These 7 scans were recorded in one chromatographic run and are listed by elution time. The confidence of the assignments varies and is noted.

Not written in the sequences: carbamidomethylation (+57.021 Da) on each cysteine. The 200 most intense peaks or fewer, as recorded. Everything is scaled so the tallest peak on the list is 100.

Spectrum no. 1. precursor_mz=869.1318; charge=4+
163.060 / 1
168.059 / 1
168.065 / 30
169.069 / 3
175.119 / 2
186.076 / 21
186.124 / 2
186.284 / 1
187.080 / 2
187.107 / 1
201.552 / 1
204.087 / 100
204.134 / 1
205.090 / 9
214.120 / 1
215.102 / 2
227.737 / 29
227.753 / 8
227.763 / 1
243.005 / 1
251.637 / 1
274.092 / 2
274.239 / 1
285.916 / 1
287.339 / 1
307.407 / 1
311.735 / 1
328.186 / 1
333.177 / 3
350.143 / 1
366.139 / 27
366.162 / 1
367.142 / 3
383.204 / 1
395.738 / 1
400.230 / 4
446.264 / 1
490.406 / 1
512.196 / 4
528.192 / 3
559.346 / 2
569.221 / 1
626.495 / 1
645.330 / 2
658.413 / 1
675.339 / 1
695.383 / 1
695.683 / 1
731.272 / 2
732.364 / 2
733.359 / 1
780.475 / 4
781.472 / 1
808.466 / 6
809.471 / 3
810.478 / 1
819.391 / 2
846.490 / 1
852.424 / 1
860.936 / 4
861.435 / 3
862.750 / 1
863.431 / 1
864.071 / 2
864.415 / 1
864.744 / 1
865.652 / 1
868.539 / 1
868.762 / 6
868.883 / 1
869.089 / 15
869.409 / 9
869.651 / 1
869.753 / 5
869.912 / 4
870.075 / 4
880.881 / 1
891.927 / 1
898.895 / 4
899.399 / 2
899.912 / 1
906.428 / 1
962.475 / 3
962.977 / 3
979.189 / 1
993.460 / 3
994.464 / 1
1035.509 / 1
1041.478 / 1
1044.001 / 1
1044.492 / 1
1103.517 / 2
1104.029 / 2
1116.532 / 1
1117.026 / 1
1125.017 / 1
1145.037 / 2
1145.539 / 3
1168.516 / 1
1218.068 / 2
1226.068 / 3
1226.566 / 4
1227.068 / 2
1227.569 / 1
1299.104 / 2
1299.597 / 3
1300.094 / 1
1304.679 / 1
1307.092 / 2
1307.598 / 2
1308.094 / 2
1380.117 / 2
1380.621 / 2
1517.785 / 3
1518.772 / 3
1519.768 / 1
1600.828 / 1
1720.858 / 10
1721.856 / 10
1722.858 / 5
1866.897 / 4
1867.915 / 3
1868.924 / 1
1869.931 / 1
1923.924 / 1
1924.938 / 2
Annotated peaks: HexNAc-2H2O (168.065), HexNAc-2H2O isotope (169.069), HexNAc-H2O (186.076), a2 (186.124), HexNAc-H2O isotope (187.080), HexNAc (204.087), y2 (204.134), HexNAc isotope (205.090), b2 (214.120), y3 (333.177), HexHexNAc (366.139), HexHexNAc isotope (367.142), y4 (446.264), HexHexNAcFuc (512.196), Hex2HexNAc (528.192), y5 (559.346), y8 (846.490), Y1++ (860.936), Y1++ isotope (861.435), Y2++ (962.475), Y2++ isotope (962.977), Y2+Fuc++ (1035.509), Y0 (1517.785), Y1 (1720.858), Y1 isotope (1721.856), Y1 2nd isotope (1722.858), Y1+Fuc (1866.897), Y1+Fuc isotope (1867.915), Y1+Fuc 2nd isotope (1868.924), Y1+Fuc 3rd isotope (1869.931), Y2 (1923.924), Y2 isotope (1924.938)
Rank 1: NVETNNSTVLIEGK with an N-glycan of about 1956 Da, composition not settled [0.90]
Precursor neutral mass: 3472.498 Da

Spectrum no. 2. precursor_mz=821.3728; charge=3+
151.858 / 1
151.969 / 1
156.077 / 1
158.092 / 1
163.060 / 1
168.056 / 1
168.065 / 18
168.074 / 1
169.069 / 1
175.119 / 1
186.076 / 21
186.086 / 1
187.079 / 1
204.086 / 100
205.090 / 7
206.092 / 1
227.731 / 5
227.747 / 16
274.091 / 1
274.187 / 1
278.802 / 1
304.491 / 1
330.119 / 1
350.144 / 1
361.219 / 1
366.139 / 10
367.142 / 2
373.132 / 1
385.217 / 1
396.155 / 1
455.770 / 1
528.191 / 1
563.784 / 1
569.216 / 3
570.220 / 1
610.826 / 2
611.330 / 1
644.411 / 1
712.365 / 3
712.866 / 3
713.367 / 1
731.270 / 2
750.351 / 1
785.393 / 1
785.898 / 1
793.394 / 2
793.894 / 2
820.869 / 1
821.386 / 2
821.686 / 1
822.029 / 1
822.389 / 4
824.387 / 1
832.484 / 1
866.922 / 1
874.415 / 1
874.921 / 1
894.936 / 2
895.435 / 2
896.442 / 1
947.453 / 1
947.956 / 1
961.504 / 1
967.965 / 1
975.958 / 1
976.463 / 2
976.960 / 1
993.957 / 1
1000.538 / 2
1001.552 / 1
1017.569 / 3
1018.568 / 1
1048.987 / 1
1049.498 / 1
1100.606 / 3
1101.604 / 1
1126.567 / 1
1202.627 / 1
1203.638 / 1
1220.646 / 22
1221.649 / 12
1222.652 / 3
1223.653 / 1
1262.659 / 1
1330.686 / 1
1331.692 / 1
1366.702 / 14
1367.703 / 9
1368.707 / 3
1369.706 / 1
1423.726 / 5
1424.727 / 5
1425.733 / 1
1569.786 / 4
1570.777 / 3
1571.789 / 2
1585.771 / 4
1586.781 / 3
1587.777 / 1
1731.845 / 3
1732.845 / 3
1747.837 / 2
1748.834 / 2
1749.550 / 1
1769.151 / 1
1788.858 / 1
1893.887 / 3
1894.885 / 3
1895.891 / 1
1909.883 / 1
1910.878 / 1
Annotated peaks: -
Rank 1: no peptide assigned
Precursor neutral mass: 2461.097 Da

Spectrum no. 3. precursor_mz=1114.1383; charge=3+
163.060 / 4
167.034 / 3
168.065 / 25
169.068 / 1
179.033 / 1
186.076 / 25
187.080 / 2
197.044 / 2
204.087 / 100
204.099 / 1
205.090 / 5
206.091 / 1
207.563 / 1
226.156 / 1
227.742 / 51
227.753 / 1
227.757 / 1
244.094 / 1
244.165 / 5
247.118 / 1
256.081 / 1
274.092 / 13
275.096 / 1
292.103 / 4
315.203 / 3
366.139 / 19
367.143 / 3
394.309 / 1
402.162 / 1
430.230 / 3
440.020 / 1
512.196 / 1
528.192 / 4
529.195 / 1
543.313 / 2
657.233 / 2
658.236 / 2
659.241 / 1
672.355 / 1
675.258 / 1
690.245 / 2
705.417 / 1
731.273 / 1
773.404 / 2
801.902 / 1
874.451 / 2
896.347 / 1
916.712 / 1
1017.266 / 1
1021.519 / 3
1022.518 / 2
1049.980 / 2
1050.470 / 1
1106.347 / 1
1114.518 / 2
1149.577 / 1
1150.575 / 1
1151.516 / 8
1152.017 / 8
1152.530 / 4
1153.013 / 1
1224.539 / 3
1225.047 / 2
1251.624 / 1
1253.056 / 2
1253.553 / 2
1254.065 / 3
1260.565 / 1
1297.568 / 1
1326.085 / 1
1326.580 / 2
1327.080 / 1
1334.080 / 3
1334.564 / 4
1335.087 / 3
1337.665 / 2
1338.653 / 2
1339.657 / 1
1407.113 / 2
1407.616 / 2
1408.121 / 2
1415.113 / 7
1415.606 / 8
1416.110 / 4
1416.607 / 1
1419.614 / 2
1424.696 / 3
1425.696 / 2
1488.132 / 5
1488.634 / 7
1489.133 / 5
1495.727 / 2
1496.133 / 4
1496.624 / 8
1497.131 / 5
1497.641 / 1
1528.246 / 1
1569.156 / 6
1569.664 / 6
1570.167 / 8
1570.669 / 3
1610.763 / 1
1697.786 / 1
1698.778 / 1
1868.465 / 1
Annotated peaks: HexNAc-2H2O (168.065), HexNAc-2H2O isotope (169.068), HexNAc-H2O (186.076), HexNAc-H2O isotope (187.080), HexNAc (204.087), HexNAc isotope (205.090), HexNAc 2nd isotope (206.091), y2-H2O (226.156), int. NE (244.094), y2 (244.165), y3 (315.203), HexHexNAc (366.139), HexHexNAc isotope (367.143), b4 (402.162), y4 (430.230), Hex2HexNAc (528.192), Hex2HexNAc isotope (529.195), y5 (543.313), b7-NH3 (658.236), b7-NH3 isotope (659.241), y6 (672.355), y7 (773.404), y8 (874.451), y9 (1021.519), y9 isotope (1022.518), Y0++ (1049.980), Y1++ (1151.516), Y1++ isotope (1152.017), Y1+Fuc++ (1224.539), Y1+Fuc++ isotope (1225.047), Y2++ (1253.056), Y2++ isotope (1253.553), Y2+Fuc++ (1326.085), Y2+Fuc++ isotope (1326.580), Y2+Fuc++ 2nd isotope (1327.080), Y3++ (1334.080), y12 (1337.665), Y4++ (1415.113), Y4++ isotope (1415.606), Y4++ 2nd isotope (1416.110), Y4++ 3rd isotope (1416.607), y13 (1424.696), y13 isotope (1425.696), y14 (1495.727), Y5++ (1496.133), Y5++ isotope (1496.624), Y5++ 2nd isotope (1497.131), Y5++ 3rd isotope (1497.641), y15 (1610.763), y16 (1697.786), y16 isotope (1698.778)
Rank 1: GTNESDASSTQFTTEIDAPK plus an N-glycan near 1241 Da; its composition is open [0.90]
Precursor neutral mass: 3339.393 Da

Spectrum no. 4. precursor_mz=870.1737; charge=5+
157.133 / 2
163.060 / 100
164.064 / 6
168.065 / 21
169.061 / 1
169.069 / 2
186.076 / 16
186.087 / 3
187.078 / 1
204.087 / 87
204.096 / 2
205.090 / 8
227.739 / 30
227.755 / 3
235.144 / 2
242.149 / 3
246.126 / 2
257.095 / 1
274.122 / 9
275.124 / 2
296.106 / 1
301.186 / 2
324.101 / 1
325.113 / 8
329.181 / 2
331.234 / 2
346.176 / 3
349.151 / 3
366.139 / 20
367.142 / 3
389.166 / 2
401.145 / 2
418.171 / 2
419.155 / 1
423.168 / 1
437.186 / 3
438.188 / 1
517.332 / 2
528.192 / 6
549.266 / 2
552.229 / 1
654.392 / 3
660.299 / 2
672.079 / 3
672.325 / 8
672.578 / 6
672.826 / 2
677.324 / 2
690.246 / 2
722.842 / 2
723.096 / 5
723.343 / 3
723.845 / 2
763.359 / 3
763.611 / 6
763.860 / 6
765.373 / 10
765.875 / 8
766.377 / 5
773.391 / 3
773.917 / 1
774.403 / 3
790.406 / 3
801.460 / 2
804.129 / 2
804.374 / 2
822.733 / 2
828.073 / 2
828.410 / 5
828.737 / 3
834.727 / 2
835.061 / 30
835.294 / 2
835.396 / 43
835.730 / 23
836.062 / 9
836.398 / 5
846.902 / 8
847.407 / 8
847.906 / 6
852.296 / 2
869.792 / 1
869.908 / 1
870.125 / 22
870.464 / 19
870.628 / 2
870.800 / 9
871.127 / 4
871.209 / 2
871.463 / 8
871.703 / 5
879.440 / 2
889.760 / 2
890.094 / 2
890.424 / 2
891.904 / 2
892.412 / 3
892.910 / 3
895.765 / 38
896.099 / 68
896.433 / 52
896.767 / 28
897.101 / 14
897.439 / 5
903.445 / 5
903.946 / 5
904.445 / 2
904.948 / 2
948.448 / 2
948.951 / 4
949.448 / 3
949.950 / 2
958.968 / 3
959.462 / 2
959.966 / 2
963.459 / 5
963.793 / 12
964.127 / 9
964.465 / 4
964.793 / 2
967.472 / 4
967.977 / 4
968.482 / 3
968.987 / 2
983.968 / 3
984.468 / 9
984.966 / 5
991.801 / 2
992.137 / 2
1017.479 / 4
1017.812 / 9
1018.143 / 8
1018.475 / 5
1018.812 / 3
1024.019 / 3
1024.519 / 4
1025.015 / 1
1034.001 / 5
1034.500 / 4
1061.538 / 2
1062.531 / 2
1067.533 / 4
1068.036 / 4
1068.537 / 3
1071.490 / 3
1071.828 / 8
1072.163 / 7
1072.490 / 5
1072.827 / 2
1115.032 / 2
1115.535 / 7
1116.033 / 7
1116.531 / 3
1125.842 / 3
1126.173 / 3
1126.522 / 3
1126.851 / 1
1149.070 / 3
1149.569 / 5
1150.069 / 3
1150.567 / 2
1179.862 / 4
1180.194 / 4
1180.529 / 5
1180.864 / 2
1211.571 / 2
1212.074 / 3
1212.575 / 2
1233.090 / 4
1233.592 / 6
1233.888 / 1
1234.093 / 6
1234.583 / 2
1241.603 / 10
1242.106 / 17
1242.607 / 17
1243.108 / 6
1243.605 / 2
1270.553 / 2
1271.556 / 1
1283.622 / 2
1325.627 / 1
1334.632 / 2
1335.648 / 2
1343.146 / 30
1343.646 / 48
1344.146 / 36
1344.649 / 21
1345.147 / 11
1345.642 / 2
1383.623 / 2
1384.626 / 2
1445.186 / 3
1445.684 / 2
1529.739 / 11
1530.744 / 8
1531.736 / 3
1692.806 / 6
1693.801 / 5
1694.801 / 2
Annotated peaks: HexNAc-2H2O (168.065), HexNAc-2H2O isotope (169.069), HexNAc-H2O (186.076), b2 (186.087), HexNAc-H2O isotope (187.078), HexNAc (204.087), HexNAc isotope (205.090), int. LQ (242.149), int. SLQ (329.181), y3 (331.234), b3 (349.151), HexHexNAc (366.139), HexHexNAc isotope (367.142), b4-H2O (418.171), y5 (517.332), Hex2HexNAc (528.192), b5 (549.266), y6 (654.392), b6-NH3 (660.299), Y1++++ (672.079), Y1++++ isotope (672.325), Y1++++ 2nd isotope (672.578), Y1++++ 3rd isotope (672.826), b6 (677.324), Y2++++ (722.842), Y2++++ isotope (723.096), Y2++++ 2nd isotope (723.343), Y3++++ (763.359), Y3++++ isotope (763.611), Y3++++ 2nd isotope (763.860), y13++ (765.373), y13++ isotope (765.875), y13++ 2nd isotope (766.377), b7 (790.406), y7 (801.460), Y0+++ (828.073), Y0+++ isotope (828.410), y14++ (846.902), y14++ isotope (847.407), y14++ 2nd isotope (847.906), Y1+++ (895.765), Y1+++ isotope (896.099), Y1+++ 2nd isotope (896.433), Y1+++ 3rd isotope (896.767), y15++ (903.445), y15++ isotope (903.946), y15++ 2nd isotope (904.445), y15++ 3rd isotope (904.948), y16-NH3++ (958.968), y16-NH3++ isotope (959.462), y16-NH3++ 2nd isotope (959.966), Y2+++ (963.459), Y2+++ isotope (963.793), Y2+++ 2nd isotope (964.127), Y2+++ 3rd isotope (964.465), y16++ (967.472), y16++ isotope (967.977), y16++ 2nd isotope (968.482), y16++ 3rd isotope (968.987), Y3+++ (1017.479), Y3+++ isotope (1017.812), Y3+++ 2nd isotope (1018.143), Y3+++ 3rd isotope (1018.475), y17++ (1024.019), y17++ isotope (1024.519), y17++ 2nd isotope (1025.015), y18++ (1067.533), y18++ isotope (1068.036), y18++ 2nd isotope (1068.537), Y4+++ (1071.490), Y4+++ isotope (1071.828), Y4+++ 2nd isotope (1072.163), Y4+++ 3rd isotope (1072.490), y19++ (1149.070), y19++ isotope (1149.569), y19++ 2nd isotope (1150.069), y19++ 3rd isotope (1150.567), Y0++ (1241.603), Y0++ isotope (1242.106), Y0++ 2nd isotope (1242.607), Y0++ 3rd isotope (1243.108), Y1++ (1343.146), Y1++ isotope (1343.646), Y1++ 2nd isotope (1344.146), Y1++ 3rd isotope (1344.649), y13 (1529.739), y13 isotope (1530.744), y13 2nd isotope (1531.736), y14 (1692.806), y14 isotope (1693.801), y14 2nd isotope (1694.801)
Rank 1: AN(+1864.63)YSLQIYPDESHYFHSVALK [0.90]
Modified residues: an N-glycan of composition HexNAc2Hex9 on N2; Calculated monoisotopic mass: 4345.8306 Da; Share of listed intensity explained: 59%; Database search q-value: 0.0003; Precursor neutral mass: 4345.832 Da; Order not fixed by the main ion series: A1-N2, P9-Y14, S17-V18, A19-K21

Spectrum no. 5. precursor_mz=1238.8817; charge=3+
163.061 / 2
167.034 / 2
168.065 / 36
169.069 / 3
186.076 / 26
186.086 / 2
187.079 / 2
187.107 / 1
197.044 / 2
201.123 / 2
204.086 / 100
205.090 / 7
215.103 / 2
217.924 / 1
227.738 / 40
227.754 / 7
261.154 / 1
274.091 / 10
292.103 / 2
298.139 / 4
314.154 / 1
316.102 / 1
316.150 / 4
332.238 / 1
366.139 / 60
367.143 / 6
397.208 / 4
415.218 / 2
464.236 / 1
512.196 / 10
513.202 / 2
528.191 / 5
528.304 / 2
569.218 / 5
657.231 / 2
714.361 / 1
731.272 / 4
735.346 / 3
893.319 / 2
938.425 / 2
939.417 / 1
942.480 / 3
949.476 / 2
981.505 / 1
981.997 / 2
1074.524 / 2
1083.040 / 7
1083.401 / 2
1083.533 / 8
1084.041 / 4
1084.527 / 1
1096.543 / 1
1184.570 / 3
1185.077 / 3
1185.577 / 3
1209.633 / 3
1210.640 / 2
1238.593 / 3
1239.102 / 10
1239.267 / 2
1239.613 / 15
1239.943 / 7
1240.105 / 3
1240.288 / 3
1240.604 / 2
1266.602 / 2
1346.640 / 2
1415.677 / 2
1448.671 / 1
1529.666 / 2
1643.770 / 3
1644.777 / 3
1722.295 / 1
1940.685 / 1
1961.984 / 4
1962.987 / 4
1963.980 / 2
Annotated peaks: HexNAc-2H2O (168.065), HexNAc-2H2O isotope (169.069), HexNAc-H2O (186.076), HexNAc-H2O isotope (187.079), a2 (187.107), int. VT (201.123), HexNAc (204.086), HexNAc isotope (205.090), b2 (215.103), y2 (261.154), b3-H2O (298.139), b3 (316.150), HexHexNAc (366.139), HexHexNAc isotope (367.143), b4-H2O (397.208), b4 (415.218), HexHexNAcFuc (512.196), HexHexNAcFuc isotope (513.202), Hex2HexNAc (528.191), b5 (528.304), b7 (714.361), y6 (735.346), b9 (942.480), y8 (949.476), Y0++ (981.505), Y1++ (1083.040), Y1++ isotope (1083.533), Y1++ 2nd isotope (1084.041), b11-H2O (1096.543), Y2++ (1184.570), Y2++ isotope (1185.077), Y2++ 2nd isotope (1185.577), b12-H2O (1209.633), b12-H2O isotope (1210.640), Y4++ (1346.640), Y0 (1961.984), Y0 isotope (1962.987), Y0 2nd isotope (1963.980)
Rank 1: DVTVIEGEVATISCQVNK, glycosylated (about 1753 Da of glycan, composition uncertain) [0.90]
Precursor neutral mass: 3713.623 Da

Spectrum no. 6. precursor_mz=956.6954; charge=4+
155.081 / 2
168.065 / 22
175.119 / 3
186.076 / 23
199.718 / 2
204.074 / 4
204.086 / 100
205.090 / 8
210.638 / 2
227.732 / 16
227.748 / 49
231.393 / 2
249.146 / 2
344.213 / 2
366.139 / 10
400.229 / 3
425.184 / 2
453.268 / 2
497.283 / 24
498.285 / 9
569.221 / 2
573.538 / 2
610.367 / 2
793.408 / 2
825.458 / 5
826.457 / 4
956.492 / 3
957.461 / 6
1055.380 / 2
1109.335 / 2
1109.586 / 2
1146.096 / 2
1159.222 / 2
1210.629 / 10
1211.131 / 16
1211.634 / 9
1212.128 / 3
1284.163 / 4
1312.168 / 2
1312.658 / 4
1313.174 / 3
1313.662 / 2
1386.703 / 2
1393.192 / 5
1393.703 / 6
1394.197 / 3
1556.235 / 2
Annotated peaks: int. GP (155.081), HexNAc-2H2O (168.065), y1 (175.119), HexNAc-H2O (186.076), HexNAc (204.086), HexNAc isotope (205.090), y5++ (249.146), HexHexNAc (366.139), y4 (400.229), int. PLEL (453.268), y5 (497.283), y5 isotope (498.285), y6 (610.367), b8 (793.408), y9 (825.458), y9 isotope (826.457), Y1++ (1210.629), Y1++ isotope (1211.131), Y1++ 2nd isotope (1211.634), Y1++ 3rd isotope (1212.128), Y2++ (1312.168), Y2++ isotope (1312.658), Y3++ (1393.192), Y3++ isotope (1393.703), Y3++ 2nd isotope (1394.197)
Rank 1: IGPGEPLELLCNVSGALPPAGR carrying about 1607 Da of N-glycan of unsettled composition [0.90]
Precursor neutral mass: 3822.752 Da

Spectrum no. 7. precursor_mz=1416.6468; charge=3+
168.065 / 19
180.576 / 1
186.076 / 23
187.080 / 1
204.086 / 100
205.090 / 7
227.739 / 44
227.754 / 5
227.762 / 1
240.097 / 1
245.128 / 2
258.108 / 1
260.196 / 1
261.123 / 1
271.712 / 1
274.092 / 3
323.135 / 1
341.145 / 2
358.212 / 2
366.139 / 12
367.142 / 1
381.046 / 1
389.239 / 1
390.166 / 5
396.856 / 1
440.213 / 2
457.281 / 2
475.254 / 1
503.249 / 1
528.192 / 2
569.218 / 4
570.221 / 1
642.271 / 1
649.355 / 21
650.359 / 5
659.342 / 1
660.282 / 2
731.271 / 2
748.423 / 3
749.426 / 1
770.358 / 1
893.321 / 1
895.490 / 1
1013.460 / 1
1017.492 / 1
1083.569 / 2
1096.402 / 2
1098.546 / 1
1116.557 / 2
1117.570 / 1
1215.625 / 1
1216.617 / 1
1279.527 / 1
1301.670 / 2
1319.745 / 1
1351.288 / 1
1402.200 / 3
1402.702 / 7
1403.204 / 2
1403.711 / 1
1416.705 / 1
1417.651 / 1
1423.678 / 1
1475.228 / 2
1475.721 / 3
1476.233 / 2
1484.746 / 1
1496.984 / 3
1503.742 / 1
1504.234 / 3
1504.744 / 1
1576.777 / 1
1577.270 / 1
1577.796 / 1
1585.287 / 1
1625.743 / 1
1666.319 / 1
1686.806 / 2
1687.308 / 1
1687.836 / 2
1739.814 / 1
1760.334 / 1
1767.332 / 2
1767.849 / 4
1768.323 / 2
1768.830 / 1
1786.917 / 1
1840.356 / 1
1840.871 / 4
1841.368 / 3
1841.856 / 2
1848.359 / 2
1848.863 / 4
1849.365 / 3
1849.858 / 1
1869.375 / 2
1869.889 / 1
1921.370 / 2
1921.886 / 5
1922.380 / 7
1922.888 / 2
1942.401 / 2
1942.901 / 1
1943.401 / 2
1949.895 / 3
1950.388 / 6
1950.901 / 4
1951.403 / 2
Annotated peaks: HexNAc-2H2O (168.065), HexNAc-H2O (186.076), HexNAc-H2O isotope (187.080), HexNAc (204.086), HexNAc isotope (205.090), b2-H2O (240.097), int. PF (245.128), b2 (258.108), y2 (260.196), int. PY (261.123), b3-H2O (341.145), int. PFL (358.212), HexHexNAc (366.139), HexHexNAc isotope (367.142), int. PYE (390.166), b4-H2O (440.213), int. PFLV (457.281), int. PYEI (503.249), Hex2HexNAc (528.192), b6-H2O (642.271), y5 (649.355), y5 isotope (650.359), b6 (660.282), y6 (748.423), y6 isotope (749.426), b9 (1017.492), y9 (1083.569), b10 (1116.557), b10 isotope (1117.570), b11 (1215.625), b11 isotope (1216.617), Y1++ (1402.200), Y1++ isotope (1402.702), Y1++ 2nd isotope (1403.204), Y1++ 3rd isotope (1403.711), Y1+Fuc++ (1475.228), Y1+Fuc++ isotope (1475.721), Y1+Fuc++ 2nd isotope (1476.233), Y2+Fuc++ (1576.777), Y2+Fuc++ isotope (1577.270)
Rank 1: EQTVSDPFLVVSN(+1647.61)TSTFVPYEIK [0.90]
Modified residues: an N-glycan of composition HexNAc5Hex3Fuc1 on N13; Calculated monoisotopic mass: 4246.9190 Da; Share of listed intensity explained: 60%; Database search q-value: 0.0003; Precursor neutral mass: 4246.919 Da; Order not fixed by the main ion series: E1-Q2, T3-D6, P7-L9, S12-T14, S15-F17, P19-E21, I22-K23

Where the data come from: Enzyme used for proteolysis: trypsin. Fragmentation technique: HCD.